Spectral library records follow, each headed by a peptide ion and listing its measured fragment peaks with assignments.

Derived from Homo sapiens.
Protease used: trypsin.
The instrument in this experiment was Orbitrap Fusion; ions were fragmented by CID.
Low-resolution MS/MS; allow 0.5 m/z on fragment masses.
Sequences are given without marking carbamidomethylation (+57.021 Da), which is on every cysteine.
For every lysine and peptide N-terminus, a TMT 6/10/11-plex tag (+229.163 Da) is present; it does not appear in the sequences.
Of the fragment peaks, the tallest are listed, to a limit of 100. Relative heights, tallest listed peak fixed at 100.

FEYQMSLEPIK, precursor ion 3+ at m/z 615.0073
243.15	2	?
293.74	23	y(3)++
330.15	3	?
349.20	2	?
358.22	5	?
376.26	9	y(1)+
377.23	1	?
414.66	1	?
461.13	2	?
464.84	3	b(5)++
477.27	2	?
489.25	4	y(2)+
490.42	1	y(2)+ isotope
499.33	14	b(6)-H2O++
508.19	5	b(6)++
508.80	2	?
514.38	1	?
523.84	1	?
526.71	2	?
555.12	2	?
555.85	50	b(7)-H2O++
556.83	2	?
564.87	13	b(7)++
585.38	3	?
586.37	85	y(3)+
587.41	14	y(3)+ isotope
601.49	1	?
602.83	1	?
606.17	1	?
608.75	2	?
620.17	1	?
620.96	2	?
629.36	100	b(8)++
669.00	2	?
677.74	2	b(9)++
697.42	1	?
715.40	17	y(4)+
716.36	6	y(4)+ isotope
734.39	4	?
792.35	2	?
797.35	5	b(4)+
798.35	2	b(4)+ isotope
828.48	1	y(5)+
897.31	1	?
928.37	9	b(5)+
929.34	3	b(5)+ isotope
997.38	8	b(6)-H2O+
998.38	2	?
1015.42	9	b(6)+
1016.38	3	b(6)+ isotope
1128.48	6	b(7)+
1129.46	2	b(7)+ isotope
1257.58	20	b(8)+
1258.49	9	b(8)+ isotope
1259.36	1	?
Confidence: 0.99

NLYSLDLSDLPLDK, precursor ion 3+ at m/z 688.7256
287.50	6	?
351.18	32	y(4)++
374.94	6	?
376.27	21	y(1)+
377.25	6	y(1)+ isotope
378.35	5	?
380.90	4	?
422.04	5	?
457.54	4	?
459.15	4	?
474.41	4	?
491.25	12	y(2)+
504.15	4	?
509.02	13	y(7)++
516.70	5	?
524.80	38	b(7)++
531.19	6	?
541.75	7	?
560.55	3	?
568.57	22	b(8)++
570.38	5	?
572.06	4	?
591.79	4	?
595.54	6	?
604.21	6	?
605.28	7	?
609.22	6	?
611.52	7	?
616.61	8	?
620.10	9	?
621.22	4	?
625.76	31	b(9)++
630.35	6	?
631.87	4	?
633.18	4	?
635.30	14	?
638.95	9	?
641.82	6	?
644.84	12	?
648.80	4	?
661.90	7	?
664.13	4	?
667.11	4	?
668.60	11	?
669.25	7	?
672.34	22	?
673.36	12	?
674.32	5	?
676.44	4	?
678.81	15	?
679.72	29	y(10)++
681.20	7	?
682.60	11	?
683.25	7	?
695.72	9	?
700.27	9	?
701.40	100	y(4)+
702.32	25	y(4)+ isotope
703.33	6	?
709.23	7	?
710.45	4	?
712.95	5	?
716.53	10	?
720.04	8	?
721.69	4	?
726.27	5	?
730.96	13	b(11)++
742.50	8	?
744.38	14	?
748.99	7	?
749.74	8	?
751.94	5	?
757.46	7	?
760.08	13	?
761.41	15	?
771.53	5	?
773.89	5	?
776.17	6	?
792.60	18	?
811.55	4	?
817.58	12	?
832.90	3	?
833.79	4	?
837.60	4	?
847.15	4	?
856.11	8	?
882.35	13	?
902.35	4	?
915.10	6	?
929.53	5	y(6)+
974.80	3	?
999.40	9	?
1032.57	8	?
1048.64	12	b(7)+
1145.15	18	?
1183.59	5	?
1250.62	25	b(9)+
1251.58	9	b(9)+ isotope
1363.76	18	b(10)+
1364.59	20	?
Confidence: 0.99